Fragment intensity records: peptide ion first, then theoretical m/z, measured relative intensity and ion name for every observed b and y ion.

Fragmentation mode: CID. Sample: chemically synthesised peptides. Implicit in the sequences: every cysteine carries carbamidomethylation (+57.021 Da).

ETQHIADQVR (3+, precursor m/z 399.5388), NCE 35
175.119 137 y1
201.627 39 y3++
231.098 5 b2
248.611 4 b4++
259.140 154 y4++
274.187 165 y2
294.659 254 y5++
305.153 9 b5++
351.201 44 y6++
359.156 7 b3
398.185 1 b7++
402.246 55 y3
419.730 294 y7++
462.215 7 b8++
483.759 71 y8++
496.215 7 b4
511.749 14 b9++
517.273 999 y4
534.283 19 y9++
588.310 80 y5
609.299 2 b5
680.336 2 b6
701.394 1 y6
795.363 4 b7

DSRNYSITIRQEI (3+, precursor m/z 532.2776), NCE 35
180.087 1 b3++
203.066 1 b2
237.109 1 b4++
261.145 10 y2
273.156 1 y4++
318.640 9 b5++
329.698 28 y5++
359.167 3 b3
362.156 64 b6++
380.222 237 y6++
389.203 31 y3
418.698 128 b7++
436.764 69 y7++
469.222 177 b8++
473.210 18 b4
480.280 15 y8++
525.764 12 b9++
545.304 184 y4
561.811 4 y9++
603.815 145 b10++
636.274 21 b5
658.388 174 y5
667.844 78 b11++
696.883 2 y11++
723.306 162 b6
732.365 999 b12++
740.399 3 y12++
759.436 360 y6
836.390 145 b7
872.520 33 y7
937.437 24 b8
959.552 4 y8
1050.521 1 b9

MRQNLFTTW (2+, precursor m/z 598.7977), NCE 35
205.097 443 y1
288.149 95 b2
306.145 548 y2
322.171 3 b5++
407.193 328 y3
416.207 29 b3
446.229 27 b7++
496.753 336 b8++
530.250 77 b4
533.277 15 y8++
554.261 641 y4
643.334 883 b5
667.345 41 y5
781.388 14 y6
790.403 929 b6
891.451 837 b7
909.446 53 y7
992.498 999 b8
1065.548 3 y8

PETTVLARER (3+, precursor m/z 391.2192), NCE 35
175.119 29 y1
227.103 82 b2
230.635 1 y3++
266.154 50 y4++
304.162 4 y2
322.696 12 y5++
328.150 12 b3
372.230 19 y6++
422.754 58 y7++
429.198 3 b4
434.748 3 b8++
460.263 1 y3
473.277 999 y8++
499.269 18 b9++
531.300 6 y4
537.799 411 y9++
641.350 28 b6
644.384 3 y5
712.388 1 b7
743.452 2 y6
868.489 1 b8